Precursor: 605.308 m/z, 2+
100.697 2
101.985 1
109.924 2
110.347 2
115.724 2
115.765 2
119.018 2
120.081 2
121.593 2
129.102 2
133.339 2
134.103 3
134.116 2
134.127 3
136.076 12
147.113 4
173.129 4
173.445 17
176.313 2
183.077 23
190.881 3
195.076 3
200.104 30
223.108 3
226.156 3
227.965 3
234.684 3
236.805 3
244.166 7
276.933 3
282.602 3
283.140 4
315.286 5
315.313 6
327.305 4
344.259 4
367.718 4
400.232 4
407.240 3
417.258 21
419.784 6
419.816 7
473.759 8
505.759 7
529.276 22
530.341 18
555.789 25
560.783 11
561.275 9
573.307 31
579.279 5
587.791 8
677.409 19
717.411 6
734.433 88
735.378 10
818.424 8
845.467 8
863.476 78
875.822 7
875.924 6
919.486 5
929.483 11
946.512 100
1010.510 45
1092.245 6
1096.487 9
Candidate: AQM[+15.9949]EGFLNRK, almost certain
PTMs: oxidation on M3; Chemical formula: C51H84N16O16S; Share of listed intensity explained: 67%; Bonds covered: 7 of 9; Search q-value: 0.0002; Protein match: Spectrin beta chain, non-erythrocytic 1 (SPTBN1, Q01082); Residues: 2198-2207; Observed mass: 1208.601 Da
Annotated peaks: 147.113 y1; 417.258 y3; 530.341 y4; 677.409 y5; 734.433 y6; 367.718 y6++; 863.476 y7; 1010.510 y8; 505.759 y8++; 200.104 b2; 129.102 y1-H2O; 400.232 y3-NH3; 717.411 y6-NH3; 845.467 y7-H2O; 946.512 y8-CH4SO; 473.759 y8-CH4SO++; 560.783 y9-H2O++; 561.275 y9-NH3++; 183.077 b2-NH3; 283.140 b3-CH4SO; 573.307 precursor-CH4SO++; 120.081 imm(F)

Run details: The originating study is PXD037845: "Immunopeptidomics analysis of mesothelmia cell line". The sample under study is from Homo sapiens. Digestion: none; peptides measured without protease treatment. The mass spectrometer was Orbitrap Fusion.